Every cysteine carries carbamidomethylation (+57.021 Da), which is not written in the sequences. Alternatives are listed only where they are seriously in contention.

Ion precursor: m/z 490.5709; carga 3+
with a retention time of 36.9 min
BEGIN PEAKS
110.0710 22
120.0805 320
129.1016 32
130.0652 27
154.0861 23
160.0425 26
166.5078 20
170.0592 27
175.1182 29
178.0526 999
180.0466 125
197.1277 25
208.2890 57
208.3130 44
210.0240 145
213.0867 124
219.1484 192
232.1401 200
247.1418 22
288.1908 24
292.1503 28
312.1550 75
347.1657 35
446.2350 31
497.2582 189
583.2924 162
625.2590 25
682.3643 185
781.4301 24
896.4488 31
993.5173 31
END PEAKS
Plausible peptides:
1. VFDDPDVVHVDGR	confident, 99%
Molecular formula: C64H96N18O22
Calculated monoisotopic mass: 1468.6947 Da
Precursor mass error: -2.6 ppm
Matched intensity: 52%
Protein: Ribosome-binding ATPase YchF (ychF, A0A9R0P5J1)
Location: 106-118
Neutral mass: 1468.691 Da
Order not fixed by the main ion series: V1-F2
Fragment matches: 110.0710 [imm(H)]; 120.0805 [imm(F)]; 175.1182 [y1]; 213.0867 [int. DP]; 219.1484 [a2]; 232.1401 [y2]; 247.1418 [b2]; 292.1503 [y5++]; 312.1550 [int. PDV]; 347.1657 [y3]; 446.2350 [y4]; 497.2582 [y9++]; 583.2924 [y5]; 682.3643 [y6]; 781.4301 [y7]; 896.4488 [y8]; 993.5173 [y9]

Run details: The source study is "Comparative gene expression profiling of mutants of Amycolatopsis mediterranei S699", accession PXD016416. Sample source (organism): Amycolatopsis mediterranei S699. Proteome profiling compares wild type Amycolatopsis mediterranei S699 with the mutant DCO#34, which produces 24-desmethylrifamycin B, at 42 h and 96 h of growth to study how rifamycin and its analog are made. A strain that does not produce the analog serves as negative control. The sample: material: cells. The sample was digested using trypsin. Instrument of acquisition: Q Exactive.